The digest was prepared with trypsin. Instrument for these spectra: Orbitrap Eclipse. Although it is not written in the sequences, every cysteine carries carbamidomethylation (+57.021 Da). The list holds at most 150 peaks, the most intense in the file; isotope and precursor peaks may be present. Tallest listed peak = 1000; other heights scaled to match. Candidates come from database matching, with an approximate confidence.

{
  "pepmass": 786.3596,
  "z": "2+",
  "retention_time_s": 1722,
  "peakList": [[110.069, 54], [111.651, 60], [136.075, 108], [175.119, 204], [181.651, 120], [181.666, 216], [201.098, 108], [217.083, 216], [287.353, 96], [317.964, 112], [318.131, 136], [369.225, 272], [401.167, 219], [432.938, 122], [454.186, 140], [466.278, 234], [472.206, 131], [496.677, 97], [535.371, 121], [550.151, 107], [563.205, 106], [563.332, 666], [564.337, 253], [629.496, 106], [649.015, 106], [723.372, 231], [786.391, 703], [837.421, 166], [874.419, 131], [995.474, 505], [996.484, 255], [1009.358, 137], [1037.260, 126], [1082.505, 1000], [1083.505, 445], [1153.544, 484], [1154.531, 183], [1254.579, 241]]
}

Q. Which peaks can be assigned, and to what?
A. 175.119 (y1), 369.225 (y3), 466.278 (y4), 563.332 (y5), 995.474 (y9), 1082.505 (y10), 1153.544 (y11), 1254.579 (y12), 217.083 (b2), 318.131 (b3), 401.167 (b4-H2O), 472.206 (b5-H2O), 564.337 (y5 isotope), 996.484 (y9 isotope), 1083.505 (y10 isotope)

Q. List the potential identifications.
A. TDTTASGTNCPPPPR
Reliability: firm